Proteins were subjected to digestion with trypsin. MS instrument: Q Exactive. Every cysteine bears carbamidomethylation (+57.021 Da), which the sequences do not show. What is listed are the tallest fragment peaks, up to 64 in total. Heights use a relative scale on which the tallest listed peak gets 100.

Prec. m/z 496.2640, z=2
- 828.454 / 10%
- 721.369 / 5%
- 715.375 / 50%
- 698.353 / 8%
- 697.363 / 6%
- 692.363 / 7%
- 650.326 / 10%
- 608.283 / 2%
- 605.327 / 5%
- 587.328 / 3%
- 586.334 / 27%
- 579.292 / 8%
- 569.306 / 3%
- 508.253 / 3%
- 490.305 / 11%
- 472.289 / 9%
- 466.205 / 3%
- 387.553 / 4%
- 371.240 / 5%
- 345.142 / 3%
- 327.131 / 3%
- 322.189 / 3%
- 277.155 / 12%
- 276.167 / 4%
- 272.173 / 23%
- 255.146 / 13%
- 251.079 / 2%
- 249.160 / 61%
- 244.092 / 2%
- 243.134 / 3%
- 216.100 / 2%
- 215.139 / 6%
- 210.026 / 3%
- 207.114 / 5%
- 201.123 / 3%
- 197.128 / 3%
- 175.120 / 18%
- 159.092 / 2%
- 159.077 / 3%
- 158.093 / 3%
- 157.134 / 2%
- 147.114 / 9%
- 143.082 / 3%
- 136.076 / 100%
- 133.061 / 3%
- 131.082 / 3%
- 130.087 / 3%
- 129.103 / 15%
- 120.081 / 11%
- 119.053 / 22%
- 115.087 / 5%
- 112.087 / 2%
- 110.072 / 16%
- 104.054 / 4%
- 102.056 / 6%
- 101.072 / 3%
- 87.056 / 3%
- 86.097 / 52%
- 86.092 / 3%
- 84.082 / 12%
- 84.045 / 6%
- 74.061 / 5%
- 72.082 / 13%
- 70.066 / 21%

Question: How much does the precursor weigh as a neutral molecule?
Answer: That works out to 990.513 Da: (m/z − 1.00728) × 2.

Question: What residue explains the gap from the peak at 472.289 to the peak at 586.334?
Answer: The residue matching the gap of 114.045 is asparagine (N), residue mass 114.043.

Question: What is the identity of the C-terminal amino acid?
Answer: R, that is, arginine.

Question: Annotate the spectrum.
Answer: 175.120 [y1], 272.173 [y2], 371.240 [y3], 472.289 [y4], 586.334 [y5], 715.375 [y6], 828.454 [y7], 277.155 [b2], 158.093 [y1-NH3], 255.146 [y2-NH3], 569.306 [y5-NH3], 697.363 [y6-H2O], 698.353 [y6-NH3], 249.160 [a2], 197.128 [int(VP)], 201.123 [int(TV)], 215.139 [int(LE-CO)], 216.100 [int(NT)], 243.134 [int(LE)], 244.092 [int(EN)], 327.131 [int(ENT-H2O)], 345.142 [int(ENT)], 70.066 [P immonium], 72.082 [V immonium], 74.061 [T immonium], 84.045 [E-H2O immonium], 86.097 [L/I immonium], 87.056 [N immonium], 102.056 [E immonium], 112.087 [R-NH3 immonium], 136.076 [Y immonium]

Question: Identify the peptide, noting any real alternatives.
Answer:
* YLENTVPR, almost certain, 99%

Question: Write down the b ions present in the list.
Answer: b2.